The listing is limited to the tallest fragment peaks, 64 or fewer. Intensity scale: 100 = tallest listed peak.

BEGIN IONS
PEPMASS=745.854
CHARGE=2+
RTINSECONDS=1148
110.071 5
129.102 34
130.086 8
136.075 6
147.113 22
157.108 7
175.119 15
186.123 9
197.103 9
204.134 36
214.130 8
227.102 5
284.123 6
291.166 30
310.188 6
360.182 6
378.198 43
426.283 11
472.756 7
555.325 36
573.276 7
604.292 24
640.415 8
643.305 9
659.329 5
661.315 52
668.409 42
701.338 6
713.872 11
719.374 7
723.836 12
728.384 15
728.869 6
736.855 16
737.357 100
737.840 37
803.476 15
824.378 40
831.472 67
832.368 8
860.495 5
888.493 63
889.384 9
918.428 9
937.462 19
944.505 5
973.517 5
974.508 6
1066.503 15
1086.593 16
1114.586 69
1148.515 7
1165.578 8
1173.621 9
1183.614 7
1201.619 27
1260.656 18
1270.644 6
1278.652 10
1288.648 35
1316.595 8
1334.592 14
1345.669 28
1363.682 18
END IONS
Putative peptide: RWTEQMGPQMAR
Conf.: fairly high
Modifications: none
Formula: C62H99N21O18S2
Monoisotopic mass: 1489.6918 Da
Intensity explained: 9%
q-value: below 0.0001
Source protein: Sun protein (Amuc_0561, B2UP28)
Organism: Akkermansia muciniphila
Measured neutral mass: 1489.693 Da
Order not shown by the fragments: T3-E4, P8-A11
Fragment assignments: 736.855 is precursor-H2O^2 | 175.119 is y1 | 1334.592 is y11 | 918.428 is y8 | 889.384 is b7 | 1316.595 is b11 | 832.368 is b6 | 573.276 is b4 | 157.108 is y1-H2O | 1148.515 is y10 | 701.338 is b5 | 659.329 is y6
Probable co-eluting peptide: GRIVEIYGPESSGK (2+), giving 147.113 is y1 | 204.134 is y2 | 214.130 is b2 | 291.166 is y3 | 378.198 is y4 | 426.283 is b4 | 555.325 is b5 | 604.292 is y6 | 661.315 is y7 | 668.409 is b6 | 824.378 is y8 | 831.472 is b7 | 888.493 is b8 | 937.462 is y9 | 1066.503 is y10 | 1114.586 is b10 | 1165.578 is y11 | 1201.619 is b11 | 1278.652 is y12 | 1288.648 is b12 | 1345.669 is b13

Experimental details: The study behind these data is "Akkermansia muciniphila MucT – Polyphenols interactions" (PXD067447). The sample material stems from Akkermansia muciniphila ATCC BAA-835. The peptides come from proteins digested with trypsin. The spectra come from Orbitrap Exploris 480, and fragmentation was by HCD.